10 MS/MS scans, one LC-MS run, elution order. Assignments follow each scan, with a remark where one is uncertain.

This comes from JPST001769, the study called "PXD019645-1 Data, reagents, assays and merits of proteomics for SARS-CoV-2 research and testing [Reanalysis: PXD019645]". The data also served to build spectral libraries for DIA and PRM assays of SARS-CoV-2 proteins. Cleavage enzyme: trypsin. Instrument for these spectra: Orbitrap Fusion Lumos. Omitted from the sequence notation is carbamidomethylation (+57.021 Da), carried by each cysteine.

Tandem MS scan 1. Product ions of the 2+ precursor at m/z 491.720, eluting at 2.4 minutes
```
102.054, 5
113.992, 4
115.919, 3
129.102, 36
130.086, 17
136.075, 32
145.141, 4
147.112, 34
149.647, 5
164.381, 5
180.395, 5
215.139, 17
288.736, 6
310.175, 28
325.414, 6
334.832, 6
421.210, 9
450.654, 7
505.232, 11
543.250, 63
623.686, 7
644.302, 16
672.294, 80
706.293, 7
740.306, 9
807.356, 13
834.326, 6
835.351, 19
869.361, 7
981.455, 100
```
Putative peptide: no peptide assigned
Observed mass: 981.425 Da

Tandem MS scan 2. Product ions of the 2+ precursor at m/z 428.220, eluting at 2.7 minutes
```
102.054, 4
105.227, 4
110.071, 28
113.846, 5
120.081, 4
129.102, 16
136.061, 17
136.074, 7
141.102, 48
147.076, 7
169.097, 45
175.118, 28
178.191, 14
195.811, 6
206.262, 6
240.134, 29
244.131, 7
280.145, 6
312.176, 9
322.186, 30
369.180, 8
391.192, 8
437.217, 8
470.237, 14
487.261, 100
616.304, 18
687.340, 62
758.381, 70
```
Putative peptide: no peptide assigned
Observed mass: 854.425 Da

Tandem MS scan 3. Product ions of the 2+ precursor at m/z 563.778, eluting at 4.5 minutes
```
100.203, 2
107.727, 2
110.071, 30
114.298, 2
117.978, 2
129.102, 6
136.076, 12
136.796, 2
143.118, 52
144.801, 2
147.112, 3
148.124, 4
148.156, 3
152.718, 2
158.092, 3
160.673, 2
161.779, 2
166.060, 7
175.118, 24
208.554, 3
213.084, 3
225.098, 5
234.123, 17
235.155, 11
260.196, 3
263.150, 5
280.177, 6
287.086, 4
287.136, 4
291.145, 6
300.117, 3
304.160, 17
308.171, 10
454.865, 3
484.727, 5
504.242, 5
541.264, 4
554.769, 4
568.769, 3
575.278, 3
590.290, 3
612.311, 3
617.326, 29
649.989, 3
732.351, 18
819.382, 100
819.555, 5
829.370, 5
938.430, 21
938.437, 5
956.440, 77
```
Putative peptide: none found
Observed mass: 1125.541 Da

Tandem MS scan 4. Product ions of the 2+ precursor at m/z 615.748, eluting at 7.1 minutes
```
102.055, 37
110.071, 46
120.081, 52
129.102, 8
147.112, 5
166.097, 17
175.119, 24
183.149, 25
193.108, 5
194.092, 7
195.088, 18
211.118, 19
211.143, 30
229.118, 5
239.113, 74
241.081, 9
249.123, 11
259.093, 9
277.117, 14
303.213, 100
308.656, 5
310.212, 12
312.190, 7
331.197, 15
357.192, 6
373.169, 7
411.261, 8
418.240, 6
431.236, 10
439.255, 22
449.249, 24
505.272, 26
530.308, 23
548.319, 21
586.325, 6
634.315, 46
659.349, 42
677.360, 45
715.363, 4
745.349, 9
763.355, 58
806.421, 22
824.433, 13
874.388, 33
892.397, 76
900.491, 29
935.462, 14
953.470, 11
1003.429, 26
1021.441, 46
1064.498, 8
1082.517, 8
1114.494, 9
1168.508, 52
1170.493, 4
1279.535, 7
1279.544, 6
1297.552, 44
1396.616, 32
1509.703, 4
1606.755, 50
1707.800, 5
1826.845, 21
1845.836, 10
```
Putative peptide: no confident match
Observed mass: 1229.481 Da

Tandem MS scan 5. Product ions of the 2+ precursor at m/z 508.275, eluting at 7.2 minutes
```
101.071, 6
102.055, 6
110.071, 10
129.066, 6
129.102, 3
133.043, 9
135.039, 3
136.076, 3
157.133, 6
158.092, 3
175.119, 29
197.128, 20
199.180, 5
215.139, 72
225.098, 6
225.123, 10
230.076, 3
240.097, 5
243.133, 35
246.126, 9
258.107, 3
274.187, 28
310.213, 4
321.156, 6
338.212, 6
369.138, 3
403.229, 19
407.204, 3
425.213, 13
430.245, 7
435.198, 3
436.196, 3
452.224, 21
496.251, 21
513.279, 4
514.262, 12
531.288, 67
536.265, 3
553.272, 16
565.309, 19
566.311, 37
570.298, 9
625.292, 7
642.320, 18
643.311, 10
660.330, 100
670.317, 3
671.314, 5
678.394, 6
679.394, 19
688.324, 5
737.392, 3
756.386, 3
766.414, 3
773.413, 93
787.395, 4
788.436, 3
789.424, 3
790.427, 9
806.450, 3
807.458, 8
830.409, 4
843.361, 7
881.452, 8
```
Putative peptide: ELLEQEVR - strong
Chemical formula: C43H74N12O16; Observed mass: 1014.535 Da
Peak annotations: 101.071 is imm. Q; 102.055 is a1; 158.092 is y1-NH3; 175.119 is y1; 215.139 is a2; 225.123 is b2-H2O; 240.097 is internal EQ-H2O; 243.133 is b2; 258.107 is internal EQ; 274.187 is y2; 403.229 is y3; 513.279 is y4-H2O; 514.262 is y4-NH3; 531.288 is y4; 642.320 is y5-H2O; 660.330 is y5; 756.386 is y6-NH3; 773.413 is y6

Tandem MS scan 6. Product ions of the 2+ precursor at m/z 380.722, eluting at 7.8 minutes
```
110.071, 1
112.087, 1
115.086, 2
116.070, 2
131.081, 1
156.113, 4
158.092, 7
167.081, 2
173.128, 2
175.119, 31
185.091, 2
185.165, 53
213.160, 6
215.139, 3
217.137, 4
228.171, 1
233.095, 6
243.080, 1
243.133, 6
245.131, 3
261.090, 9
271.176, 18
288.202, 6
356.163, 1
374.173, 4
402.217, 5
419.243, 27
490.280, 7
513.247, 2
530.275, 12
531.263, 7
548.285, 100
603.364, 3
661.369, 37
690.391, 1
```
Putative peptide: unidentified
Observed mass: 759.429 Da

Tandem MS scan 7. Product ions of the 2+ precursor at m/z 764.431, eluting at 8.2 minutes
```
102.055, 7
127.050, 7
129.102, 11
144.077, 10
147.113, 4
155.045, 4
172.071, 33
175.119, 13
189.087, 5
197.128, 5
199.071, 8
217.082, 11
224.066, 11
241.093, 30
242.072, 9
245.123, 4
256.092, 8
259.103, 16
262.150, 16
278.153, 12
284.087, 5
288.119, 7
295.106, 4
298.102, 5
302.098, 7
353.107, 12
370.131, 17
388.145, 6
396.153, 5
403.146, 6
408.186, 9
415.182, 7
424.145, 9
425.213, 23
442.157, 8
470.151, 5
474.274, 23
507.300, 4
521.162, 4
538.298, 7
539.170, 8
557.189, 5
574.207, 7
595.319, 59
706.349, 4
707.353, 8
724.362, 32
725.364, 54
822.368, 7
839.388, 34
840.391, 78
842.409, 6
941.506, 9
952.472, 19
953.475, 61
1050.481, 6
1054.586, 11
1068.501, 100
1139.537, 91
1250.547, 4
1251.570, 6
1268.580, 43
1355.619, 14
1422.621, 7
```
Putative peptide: none found
Observed mass: 1526.847 Da

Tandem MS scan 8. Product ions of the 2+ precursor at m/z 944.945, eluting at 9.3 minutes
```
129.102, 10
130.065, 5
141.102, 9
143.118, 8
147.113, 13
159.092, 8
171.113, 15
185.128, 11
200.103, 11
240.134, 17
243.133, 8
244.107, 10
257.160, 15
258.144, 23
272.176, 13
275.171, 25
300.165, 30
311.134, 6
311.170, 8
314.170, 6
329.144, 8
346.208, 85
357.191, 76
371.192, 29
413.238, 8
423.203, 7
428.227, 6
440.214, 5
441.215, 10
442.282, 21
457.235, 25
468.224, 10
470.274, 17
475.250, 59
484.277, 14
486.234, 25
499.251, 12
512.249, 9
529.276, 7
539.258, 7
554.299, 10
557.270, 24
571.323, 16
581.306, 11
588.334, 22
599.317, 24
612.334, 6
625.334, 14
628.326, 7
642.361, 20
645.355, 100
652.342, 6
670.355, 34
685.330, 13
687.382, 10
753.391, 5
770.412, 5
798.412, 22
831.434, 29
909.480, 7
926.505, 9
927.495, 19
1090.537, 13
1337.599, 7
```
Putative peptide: no peptide assigned
Observed mass: 1887.875 Da

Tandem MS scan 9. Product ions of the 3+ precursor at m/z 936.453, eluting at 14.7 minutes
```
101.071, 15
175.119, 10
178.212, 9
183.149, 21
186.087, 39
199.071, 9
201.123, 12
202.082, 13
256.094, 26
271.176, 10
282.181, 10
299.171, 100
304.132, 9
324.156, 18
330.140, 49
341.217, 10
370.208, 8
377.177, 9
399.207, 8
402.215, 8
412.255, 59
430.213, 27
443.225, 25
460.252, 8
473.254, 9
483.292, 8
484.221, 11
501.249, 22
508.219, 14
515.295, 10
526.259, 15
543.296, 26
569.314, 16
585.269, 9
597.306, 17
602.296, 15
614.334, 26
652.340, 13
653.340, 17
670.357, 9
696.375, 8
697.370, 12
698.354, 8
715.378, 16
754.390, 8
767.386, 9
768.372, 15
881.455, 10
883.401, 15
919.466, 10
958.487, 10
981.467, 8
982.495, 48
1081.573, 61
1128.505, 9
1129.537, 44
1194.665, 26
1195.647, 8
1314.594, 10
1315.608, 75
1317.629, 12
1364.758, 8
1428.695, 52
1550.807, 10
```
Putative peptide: unassigned
Observed mass: 2806.337 Da

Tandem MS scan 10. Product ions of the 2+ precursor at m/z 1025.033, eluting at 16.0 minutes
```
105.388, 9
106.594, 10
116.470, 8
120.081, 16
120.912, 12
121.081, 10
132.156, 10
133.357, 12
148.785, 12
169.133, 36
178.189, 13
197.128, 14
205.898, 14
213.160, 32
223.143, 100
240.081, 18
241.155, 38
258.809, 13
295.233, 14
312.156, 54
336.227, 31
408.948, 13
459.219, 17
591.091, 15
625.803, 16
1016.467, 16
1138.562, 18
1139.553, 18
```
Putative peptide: no reliable match
Observed mass: 2048.051 Da